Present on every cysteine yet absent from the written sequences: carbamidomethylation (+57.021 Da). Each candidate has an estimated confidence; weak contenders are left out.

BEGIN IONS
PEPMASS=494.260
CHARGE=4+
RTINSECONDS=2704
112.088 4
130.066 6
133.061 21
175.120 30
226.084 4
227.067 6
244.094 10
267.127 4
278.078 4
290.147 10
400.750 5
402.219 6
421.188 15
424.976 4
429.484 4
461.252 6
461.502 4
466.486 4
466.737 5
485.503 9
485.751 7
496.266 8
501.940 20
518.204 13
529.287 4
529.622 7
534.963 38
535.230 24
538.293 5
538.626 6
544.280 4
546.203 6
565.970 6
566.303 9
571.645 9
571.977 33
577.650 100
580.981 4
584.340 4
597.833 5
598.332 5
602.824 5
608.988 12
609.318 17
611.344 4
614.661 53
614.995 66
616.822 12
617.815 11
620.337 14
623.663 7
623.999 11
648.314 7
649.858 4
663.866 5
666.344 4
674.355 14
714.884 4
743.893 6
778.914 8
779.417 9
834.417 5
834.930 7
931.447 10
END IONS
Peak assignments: y13^3 577.65; y12^3 534.96; y1 175.12; y4 535.23; y11^3 501.94; b5-18 609.32; y3 421.19; y10^2 674.36; y14^3 620.34; y4-17 518.20; y9^2 617.82; y2 290.15; b2 244.09; y7 931.45; y5 648.31; b2-17 227.07; y11-17^2 743.89; b10^2 663.87; b2-18 226.08; y8^2 544.28; imm(R-17) 112.09
ID: DQQVRLFRPWLNMDR
Confidence: 0.99
Matched intensity: 47%
Bond coverage: 13 of 14
Taxon: Homo sapiens

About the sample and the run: Species: Homo sapiens. Digestion: trypsin. Fragmentation technique: HCD.